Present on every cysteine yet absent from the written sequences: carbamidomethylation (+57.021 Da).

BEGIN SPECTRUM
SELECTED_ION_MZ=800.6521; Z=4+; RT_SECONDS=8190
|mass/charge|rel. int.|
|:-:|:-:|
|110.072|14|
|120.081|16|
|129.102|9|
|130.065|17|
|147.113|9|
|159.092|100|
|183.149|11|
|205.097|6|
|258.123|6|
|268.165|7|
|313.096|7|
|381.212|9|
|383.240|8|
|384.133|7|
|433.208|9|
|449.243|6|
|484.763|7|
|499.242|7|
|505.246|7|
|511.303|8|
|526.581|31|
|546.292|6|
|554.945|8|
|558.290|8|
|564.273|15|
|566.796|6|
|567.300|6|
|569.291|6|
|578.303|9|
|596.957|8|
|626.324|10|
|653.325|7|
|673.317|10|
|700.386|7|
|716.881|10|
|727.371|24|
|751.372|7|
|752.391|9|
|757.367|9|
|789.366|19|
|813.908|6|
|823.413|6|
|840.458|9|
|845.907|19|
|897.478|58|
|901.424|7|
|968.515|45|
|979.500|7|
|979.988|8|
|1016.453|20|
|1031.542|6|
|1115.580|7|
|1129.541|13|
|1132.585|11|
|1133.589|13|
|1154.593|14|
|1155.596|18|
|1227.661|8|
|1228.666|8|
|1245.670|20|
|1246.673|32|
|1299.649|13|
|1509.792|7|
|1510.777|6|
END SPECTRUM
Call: (fo)-M(ox)HAAYIRPGGVHQDLPLGLLDDIYEFSK (0.35); or something unlisted (0.65)
Measured neutral mass: 3198.579 Da
Ion assignments:
526.581,b14^3+
1016.453,y8
845.907,b15^2+
789.366,b14^2+
120.081,imm(F)
564.273,b15^3+
110.072,imm(H)
1133.589,b11-CH4SO
1129.541,y9
1299.649,y11
673.317,y5
129.102,y1-H2O
147.113,y1
381.212,y3
268.165,internal-PLG
979.500,b18^2+
653.325,b18^3+
1509.792,y13
313.096,b2
901.424,y7
384.133,b3

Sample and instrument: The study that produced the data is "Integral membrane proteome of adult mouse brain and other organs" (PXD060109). Sample species: Mus musculus. The sample: genotype: wild type; material: heart; extract: integral membrane fraction (carbonate-extracted); time: adult. Protein digestion was performed with trypsin.